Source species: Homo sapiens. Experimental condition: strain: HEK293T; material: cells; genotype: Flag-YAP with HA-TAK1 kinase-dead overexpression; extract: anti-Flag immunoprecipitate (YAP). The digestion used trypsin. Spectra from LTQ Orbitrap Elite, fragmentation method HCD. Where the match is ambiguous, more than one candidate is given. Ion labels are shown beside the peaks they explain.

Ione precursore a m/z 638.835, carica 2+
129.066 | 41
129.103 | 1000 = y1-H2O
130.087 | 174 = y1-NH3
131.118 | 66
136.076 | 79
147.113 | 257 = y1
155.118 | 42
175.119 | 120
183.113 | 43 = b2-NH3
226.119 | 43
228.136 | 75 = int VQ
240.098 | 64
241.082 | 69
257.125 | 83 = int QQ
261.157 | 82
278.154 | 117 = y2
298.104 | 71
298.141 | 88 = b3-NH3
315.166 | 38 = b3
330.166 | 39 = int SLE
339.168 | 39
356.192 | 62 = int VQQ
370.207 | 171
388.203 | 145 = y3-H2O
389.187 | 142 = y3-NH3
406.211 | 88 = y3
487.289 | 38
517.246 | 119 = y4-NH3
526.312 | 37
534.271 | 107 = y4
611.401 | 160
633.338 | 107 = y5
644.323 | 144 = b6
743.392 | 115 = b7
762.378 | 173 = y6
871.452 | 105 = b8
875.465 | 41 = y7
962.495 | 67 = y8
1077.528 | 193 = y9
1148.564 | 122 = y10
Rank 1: KADSLEVQQMK
Probability correct: 99%
Competing matches: -
Molecular formula: C53H93N15O19S
Explained intensity: 76%
Cleavages seen: 10 of 10
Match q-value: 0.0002
Protein: Merlin (NF2, P35240)
Measured neutral mass: 1275.655 Da
Stretches of unproven order: none